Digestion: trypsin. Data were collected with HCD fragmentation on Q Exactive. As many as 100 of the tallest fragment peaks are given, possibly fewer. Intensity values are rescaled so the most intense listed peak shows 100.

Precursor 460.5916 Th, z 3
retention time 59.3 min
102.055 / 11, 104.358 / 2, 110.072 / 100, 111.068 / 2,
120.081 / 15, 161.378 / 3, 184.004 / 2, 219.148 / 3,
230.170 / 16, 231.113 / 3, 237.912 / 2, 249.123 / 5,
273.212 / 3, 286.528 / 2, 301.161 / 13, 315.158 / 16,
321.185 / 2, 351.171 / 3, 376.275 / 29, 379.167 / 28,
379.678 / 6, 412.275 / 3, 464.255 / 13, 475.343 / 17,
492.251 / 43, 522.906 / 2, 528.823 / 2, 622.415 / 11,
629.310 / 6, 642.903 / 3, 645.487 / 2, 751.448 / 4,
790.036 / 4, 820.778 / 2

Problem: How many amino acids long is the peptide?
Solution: 7 residues in total.

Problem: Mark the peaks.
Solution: 102.055 (immonium E), 110.072 (immonium H), 120.081 (immonium F), 230.170 (tag ion), 315.158 (b3 2+), 351.171 (a1), 376.275 (y1), 379.167 (b1), 379.678 (b4 2+), 464.255 (a2), 475.343 (y2), 492.251 (b2), 622.415 (y3), 629.310 (b3), 751.448 (y4)

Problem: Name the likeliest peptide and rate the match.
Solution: (+229.16)-C(+45.99)LHEFVK(+229.16) - 0.99

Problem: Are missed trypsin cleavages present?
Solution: No missed cleavages.